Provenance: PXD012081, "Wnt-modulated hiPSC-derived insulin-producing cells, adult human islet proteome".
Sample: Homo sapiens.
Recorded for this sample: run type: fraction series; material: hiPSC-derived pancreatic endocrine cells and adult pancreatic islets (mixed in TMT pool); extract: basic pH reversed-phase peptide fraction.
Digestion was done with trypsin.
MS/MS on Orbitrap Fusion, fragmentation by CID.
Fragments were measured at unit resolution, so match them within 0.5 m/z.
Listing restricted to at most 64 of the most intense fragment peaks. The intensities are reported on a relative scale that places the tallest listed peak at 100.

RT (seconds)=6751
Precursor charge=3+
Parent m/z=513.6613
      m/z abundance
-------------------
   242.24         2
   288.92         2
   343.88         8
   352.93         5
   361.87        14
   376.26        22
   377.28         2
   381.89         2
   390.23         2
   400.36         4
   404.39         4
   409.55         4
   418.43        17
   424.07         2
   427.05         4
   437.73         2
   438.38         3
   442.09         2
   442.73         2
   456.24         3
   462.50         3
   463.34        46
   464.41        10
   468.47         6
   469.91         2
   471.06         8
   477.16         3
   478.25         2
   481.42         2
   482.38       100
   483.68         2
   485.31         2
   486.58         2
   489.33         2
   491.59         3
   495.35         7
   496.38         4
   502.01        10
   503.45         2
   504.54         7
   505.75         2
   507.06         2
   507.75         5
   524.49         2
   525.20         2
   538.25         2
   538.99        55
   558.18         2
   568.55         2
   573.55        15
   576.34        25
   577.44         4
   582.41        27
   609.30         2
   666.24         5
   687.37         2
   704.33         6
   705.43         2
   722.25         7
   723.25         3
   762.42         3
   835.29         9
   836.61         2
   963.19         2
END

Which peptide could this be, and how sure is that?
[TMT6plex]-HLEILQLSK[TMT6plex], probability 99%

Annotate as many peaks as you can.
b4^2 at 361.87; y1 at 376.26; y1 isotope at 377.28; b5^2 at 418.43; y2 at 463.34; y2 isotope at 464.41; b6^2 at 482.38; b7^2 at 538.99; b8-18^2 at 573.55; y3 at 576.34; y3 isotope at 577.44; b8^2 at 582.41; b3 at 609.30; b4 at 722.25; b4 isotope at 723.25; b5 at 835.29